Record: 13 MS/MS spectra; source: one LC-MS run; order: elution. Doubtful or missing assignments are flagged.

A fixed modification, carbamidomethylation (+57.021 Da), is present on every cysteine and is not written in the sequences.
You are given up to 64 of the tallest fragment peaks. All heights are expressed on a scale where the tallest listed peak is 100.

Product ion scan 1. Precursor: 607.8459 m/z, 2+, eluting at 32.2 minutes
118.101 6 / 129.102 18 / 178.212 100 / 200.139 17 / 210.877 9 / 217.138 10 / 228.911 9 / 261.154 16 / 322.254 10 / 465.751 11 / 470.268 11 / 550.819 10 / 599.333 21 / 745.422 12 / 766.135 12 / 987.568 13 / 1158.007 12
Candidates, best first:
1. NLK[GG]NKIENK, 0.45
2. NLK[GG]NKLENK, 0.45
3. NLKNK[GG]IENK, 0.10
Fragment annotation (best match):
- 129.102: y1-H2O
- 200.139: a2
- 261.154: y2
- 470.268: b3
- 550.819: y8²⁺
- 599.333: precursor-NH3²⁺
- 745.422: y6

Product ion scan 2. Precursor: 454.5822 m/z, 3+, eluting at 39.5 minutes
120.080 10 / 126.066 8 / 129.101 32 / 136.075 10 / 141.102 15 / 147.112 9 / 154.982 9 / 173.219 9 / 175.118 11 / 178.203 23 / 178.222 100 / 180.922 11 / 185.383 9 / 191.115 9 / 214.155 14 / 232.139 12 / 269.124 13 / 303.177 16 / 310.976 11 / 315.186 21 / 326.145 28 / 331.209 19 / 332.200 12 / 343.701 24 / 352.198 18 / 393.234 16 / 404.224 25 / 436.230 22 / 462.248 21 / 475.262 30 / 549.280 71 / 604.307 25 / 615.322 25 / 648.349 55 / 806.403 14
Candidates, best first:
1. RDTK[GG]VVSMVGR, 0.99
Protein's organism: Homo sapiens
Fragment annotation:
- 175.118: y1
- 232.139: y2
- 331.209: y3
- 462.248: y4
- 549.280: y5
- 615.322: b4
- 648.349: y6

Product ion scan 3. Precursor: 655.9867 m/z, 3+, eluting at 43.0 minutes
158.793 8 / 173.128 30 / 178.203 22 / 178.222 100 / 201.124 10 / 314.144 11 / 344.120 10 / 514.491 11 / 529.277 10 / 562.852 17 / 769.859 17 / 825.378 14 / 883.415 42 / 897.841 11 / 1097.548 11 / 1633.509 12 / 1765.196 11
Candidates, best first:
1. TVVQSCGHSLETK[GG]SYR, 0.60
2. anything else, 0.40
Fragment annotation:
- 173.128: a2
- 201.124: b2
- 769.859: y12²⁺
- 825.378: y13-NH3²⁺
- 883.415: y14²⁺
- 1097.548: y8

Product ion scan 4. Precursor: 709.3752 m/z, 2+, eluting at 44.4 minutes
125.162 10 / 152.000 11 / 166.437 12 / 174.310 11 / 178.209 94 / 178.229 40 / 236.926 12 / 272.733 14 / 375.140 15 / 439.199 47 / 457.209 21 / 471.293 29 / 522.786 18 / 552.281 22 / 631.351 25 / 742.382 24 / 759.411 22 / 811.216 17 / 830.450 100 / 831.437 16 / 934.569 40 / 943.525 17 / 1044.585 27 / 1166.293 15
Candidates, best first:
1. EPFTIAQGK[GG]GQK, 0.65
2. EPFTIAQGKGQK[GG], 0.20
Too few site-determining ions to place the modification firmly.
Protein's organism: Homo sapiens
Fragment annotation (best match):
- 457.209: b4-H2O
- 522.786: y9²⁺
- 631.351: y5
- 742.382: y6-NH3
- 759.411: y6
- 830.450: y7
- 943.525: y8
- 1044.585: y9

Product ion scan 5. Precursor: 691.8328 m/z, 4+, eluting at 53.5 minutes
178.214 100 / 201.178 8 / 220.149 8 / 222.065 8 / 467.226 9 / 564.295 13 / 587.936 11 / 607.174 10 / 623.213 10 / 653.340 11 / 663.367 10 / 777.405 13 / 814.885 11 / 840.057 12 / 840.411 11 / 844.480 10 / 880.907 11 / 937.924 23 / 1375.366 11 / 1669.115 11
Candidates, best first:
1. LAHGGQVNLDMEDHRDEDFVK[GG]PK, 0.55
2. LAHGGQVNLDMEDHRDEDFVKPK[GG], 0.05
3. anything else, 0.40
Too few site-determining ions to place the modification firmly.
Fragment annotation (best match):
- 564.295: b6
- 663.367: b7
- 777.405: b8
- 814.885: y12²⁺
- 937.924: y14²⁺

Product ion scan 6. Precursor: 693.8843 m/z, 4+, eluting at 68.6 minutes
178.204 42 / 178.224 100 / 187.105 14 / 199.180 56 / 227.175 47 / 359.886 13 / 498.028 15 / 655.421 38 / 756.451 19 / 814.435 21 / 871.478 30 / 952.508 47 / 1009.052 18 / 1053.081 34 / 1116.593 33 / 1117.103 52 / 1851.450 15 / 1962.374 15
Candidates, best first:
1. LLVSQGASIYIENKEEK[GG]TPLQVAK, 0.55
2. LLVSQGASIYIENK[GG]EEKTPLQVAK, 0.30
Too few site-determining ions to place the modification firmly.
Protein's organism: Homo sapiens
Fragment annotation (best match):
- 199.180: a2
- 227.175: b2
- 655.421: y6
- 756.451: y7
- 814.435: y13²⁺
- 952.508: y15²⁺
- 1116.593: y19²⁺
- 1117.103: y19²⁺ M+1

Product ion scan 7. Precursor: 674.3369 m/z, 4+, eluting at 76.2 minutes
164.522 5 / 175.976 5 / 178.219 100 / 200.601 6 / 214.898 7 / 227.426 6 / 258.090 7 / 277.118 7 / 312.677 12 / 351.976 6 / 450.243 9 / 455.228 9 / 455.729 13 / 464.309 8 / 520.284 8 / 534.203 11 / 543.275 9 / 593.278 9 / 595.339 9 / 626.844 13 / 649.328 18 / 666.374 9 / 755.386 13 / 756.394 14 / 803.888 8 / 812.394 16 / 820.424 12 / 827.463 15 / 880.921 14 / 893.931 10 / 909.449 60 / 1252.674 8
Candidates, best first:
1. RPPLMASGK[GG]SLPCFEPYEFTPR, 0.90
Protein's organism: Homo sapiens
Fragment annotation:
- 455.228: y7²⁺
- 520.284: y4
- 534.203: int(PCFE)
- 593.278: y9²⁺
- 595.339: b5
- 626.844: b11²⁺
- 649.328: y5
- 666.374: b6
- 755.386: b13²⁺
- 812.394: y6
- 909.449: y7
- 1252.674: b11

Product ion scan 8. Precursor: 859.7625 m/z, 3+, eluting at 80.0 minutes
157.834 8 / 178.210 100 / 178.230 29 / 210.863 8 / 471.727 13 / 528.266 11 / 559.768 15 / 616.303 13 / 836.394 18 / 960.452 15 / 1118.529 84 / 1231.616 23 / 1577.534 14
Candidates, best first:
1. K[GG]QPAGNYSLSSVLPNAPDMAQFK, 0.60
2. anything else, 0.40
Fragment annotation:
- 471.727: b8-H2O²⁺
- 528.266: b9-H2O²⁺
- 559.768: y10²⁺
- 836.394: y7
- 960.452: b8
- 1118.529: y10
- 1231.616: y11

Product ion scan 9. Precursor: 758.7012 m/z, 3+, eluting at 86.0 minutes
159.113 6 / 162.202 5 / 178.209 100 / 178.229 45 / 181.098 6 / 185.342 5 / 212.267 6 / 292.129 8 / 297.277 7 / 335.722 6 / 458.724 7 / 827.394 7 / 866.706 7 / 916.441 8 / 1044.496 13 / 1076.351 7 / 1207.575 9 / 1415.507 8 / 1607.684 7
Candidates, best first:
1. YQFLCLK[GG]YGAPEDWELK, 0.90
Protein's organism: Homo sapiens
Fragment annotation:
- 292.129: b2
- 458.724: y7²⁺
- 916.441: y7
- 1044.496: y9

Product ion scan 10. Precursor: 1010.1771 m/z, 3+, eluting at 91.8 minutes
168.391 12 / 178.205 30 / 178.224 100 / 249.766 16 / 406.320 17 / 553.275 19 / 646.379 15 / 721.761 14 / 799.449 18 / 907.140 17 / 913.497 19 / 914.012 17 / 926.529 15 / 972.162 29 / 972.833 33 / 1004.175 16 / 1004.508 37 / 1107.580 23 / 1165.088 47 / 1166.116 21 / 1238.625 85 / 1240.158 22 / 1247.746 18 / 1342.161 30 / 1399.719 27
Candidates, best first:
1. [Gln->pyro-Glu]-QQAK[GG]FDECVLDKLGWVRPDLGELSK, 0.90
Protein's organism: Homo sapiens
Fragment annotation:
- 553.275: b4
- 646.379: y6
- 799.449: y14²⁺
- 913.497: y16²⁺
- 1004.175: precursor-H2O³⁺
- 1004.508: precursor-NH3³⁺
- 1107.580: y19²⁺
- 1165.088: y20²⁺
- 1238.625: y21²⁺

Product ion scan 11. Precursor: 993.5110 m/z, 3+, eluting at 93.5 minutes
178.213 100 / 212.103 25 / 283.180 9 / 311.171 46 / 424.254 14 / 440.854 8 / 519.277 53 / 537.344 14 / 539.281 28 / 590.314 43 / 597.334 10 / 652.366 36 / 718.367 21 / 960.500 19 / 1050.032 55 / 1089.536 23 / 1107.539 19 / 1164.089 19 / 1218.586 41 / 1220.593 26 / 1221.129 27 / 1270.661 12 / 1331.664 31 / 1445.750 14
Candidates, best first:
1. IDPNVLLDPADEK[GG]LLEEEIQAPTSSK, 0.90
Protein's organism: Homo sapiens
Fragment annotation:
- 212.103: int(PN)
- 311.171: int(PNV)
- 424.254: int(PNVL)
- 519.277: y5
- 539.281: b5
- 590.314: y6
- 652.366: b6
- 718.367: y7
- 960.500: y9
- 1050.032: y18²⁺
- 1089.536: y10
- 1107.539: y19²⁺
- 1164.089: y20²⁺
- 1218.586: y11
- 1331.664: y12

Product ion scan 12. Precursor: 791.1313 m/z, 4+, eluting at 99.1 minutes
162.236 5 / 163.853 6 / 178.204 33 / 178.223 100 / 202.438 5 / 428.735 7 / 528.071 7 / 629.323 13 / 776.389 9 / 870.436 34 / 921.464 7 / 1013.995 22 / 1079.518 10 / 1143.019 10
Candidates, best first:
1. K[GG]ADSIFTEEGETPAWLEQMIAHTTWR, 0.60
2. anything else, 0.40
Fragment annotation:
- 629.323: b5
- 776.389: b6
- 870.436: y14²⁺
- 1013.995: y17²⁺
- 1143.019: y19²⁺

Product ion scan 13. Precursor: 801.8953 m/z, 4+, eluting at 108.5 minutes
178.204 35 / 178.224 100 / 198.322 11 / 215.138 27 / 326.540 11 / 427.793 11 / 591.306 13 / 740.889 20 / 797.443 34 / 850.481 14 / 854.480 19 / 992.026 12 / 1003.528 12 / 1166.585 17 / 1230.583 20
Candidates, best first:
1. EIASTLMESEMM[Oxidation]EILSVLAK[GG]GDHSPVTR, 0.35
2. EIASTLMESEM[Oxidation]MEILSVLAK[GG]GDHSPVTR, 0.10
3. EIASTLM[Oxidation]ESEMMEILSVLAK[GG]GDHSPVTR, 0.10
4. anything else, 0.45
Too few site-determining ions to place the modification firmly.
Fragment annotation (best match):
- 215.138: a2
- 591.306: y10²⁺
- 740.889: y13²⁺
- 797.443: y14²⁺
- 992.026: y17²⁺

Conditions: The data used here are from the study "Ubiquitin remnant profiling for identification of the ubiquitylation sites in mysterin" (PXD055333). This one is from Homo sapiens. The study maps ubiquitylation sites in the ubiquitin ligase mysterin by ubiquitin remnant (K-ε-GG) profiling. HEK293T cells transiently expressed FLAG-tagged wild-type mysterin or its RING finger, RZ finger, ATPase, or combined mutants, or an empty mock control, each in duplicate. Sample conditions: strain: HEK293T; material: cells; genotype: mysterin RING finger mutant (H4014N) overexpression; extract: K-ε-GG ubiquitin remnant peptide enrichment. The digesting enzyme was trypsin. Instrument = Orbitrap Fusion Lumos; fragmentation = HCD.